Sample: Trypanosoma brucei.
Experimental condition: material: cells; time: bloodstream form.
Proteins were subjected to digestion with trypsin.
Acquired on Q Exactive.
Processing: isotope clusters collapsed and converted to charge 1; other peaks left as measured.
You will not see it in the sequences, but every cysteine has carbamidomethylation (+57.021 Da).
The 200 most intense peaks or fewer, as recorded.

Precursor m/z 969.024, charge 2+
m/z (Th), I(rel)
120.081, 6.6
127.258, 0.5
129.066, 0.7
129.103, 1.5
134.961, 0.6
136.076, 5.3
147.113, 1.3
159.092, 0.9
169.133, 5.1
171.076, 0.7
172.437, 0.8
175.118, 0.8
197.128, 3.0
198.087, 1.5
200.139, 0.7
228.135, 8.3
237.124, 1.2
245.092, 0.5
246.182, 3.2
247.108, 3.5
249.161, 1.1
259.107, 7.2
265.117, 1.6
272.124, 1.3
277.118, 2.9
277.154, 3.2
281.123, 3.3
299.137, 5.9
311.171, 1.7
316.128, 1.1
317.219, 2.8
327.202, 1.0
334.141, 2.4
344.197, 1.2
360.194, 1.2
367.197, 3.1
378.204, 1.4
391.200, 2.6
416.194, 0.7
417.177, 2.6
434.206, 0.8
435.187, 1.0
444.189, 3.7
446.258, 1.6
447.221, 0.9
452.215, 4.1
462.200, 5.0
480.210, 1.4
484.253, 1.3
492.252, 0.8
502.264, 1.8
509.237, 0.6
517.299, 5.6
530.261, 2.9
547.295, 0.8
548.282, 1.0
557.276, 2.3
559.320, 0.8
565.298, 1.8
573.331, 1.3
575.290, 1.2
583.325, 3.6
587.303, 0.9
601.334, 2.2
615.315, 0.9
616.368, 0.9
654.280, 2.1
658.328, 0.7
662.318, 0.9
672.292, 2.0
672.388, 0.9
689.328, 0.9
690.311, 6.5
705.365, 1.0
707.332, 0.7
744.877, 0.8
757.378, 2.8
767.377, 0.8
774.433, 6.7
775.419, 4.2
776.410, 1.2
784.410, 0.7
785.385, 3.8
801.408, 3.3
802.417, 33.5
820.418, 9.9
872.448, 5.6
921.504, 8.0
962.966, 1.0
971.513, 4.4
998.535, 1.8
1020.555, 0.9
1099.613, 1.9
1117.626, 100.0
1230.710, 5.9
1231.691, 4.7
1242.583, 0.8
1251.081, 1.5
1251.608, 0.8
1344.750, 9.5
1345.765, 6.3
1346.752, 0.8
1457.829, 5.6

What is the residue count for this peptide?
Its length is 19 residues.

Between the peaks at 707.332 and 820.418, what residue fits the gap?
The step is 113.086; leucine or isoleucine (L/I) has residue mass 113.084 and matches it.

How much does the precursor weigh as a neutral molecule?
1936.033 Da [(m/z − 1.00728) × 2].

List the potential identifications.
AGSTYLNLPVFGTVAEAVK - 0.99

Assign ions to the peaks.
147.113: y(1) +K, 246.182: y(2) +V, 317.219: y(3) +A, 446.258: y(4) +E, 517.299: y(5) +A, 616.368: y(6) +V, 774.433: y(8) +GT, 921.504: y(9) +F, 1117.626: y(11) +PV, 559.320: y(11)++, 1230.710: y(12) +L, 1344.750: y(13) +N, 1457.829: y(14) +L, 129.066: b(2) +AG, 480.210: b(5) +STY, 707.332: b(7) +LN, 820.418: b(8) +L, 129.103: y(1)-H2O, 1099.613: y(11)-H2O, 198.087: b(3)-H2O, 299.137: b(4)-H2O, 462.200: b(5)-H2O, 689.328: b(7)-H2O, 690.311: b(7)-NH3, 802.417: b(8)-H2O, 998.535: b(10)-H2O, 452.215: a(5), 169.133: internal PV-CO, 197.128: internal PV, 200.139: internal LN-CO, 228.135: internal LN, 237.124: internal TY-CO, 247.108: internal TY-H2O, 249.161: internal YL-CO, 265.117: internal TY, 272.124: internal AEA, 277.154: internal YL, 344.197: internal PVF, 360.194: internal TYL-H2O, 378.204: internal TYL, 391.200: internal YLN, 502.264: internal PVFGT, 601.334: internal PVFGTV, 120.081: imm F, 136.076: imm Y, 1345.765: y(13) 13C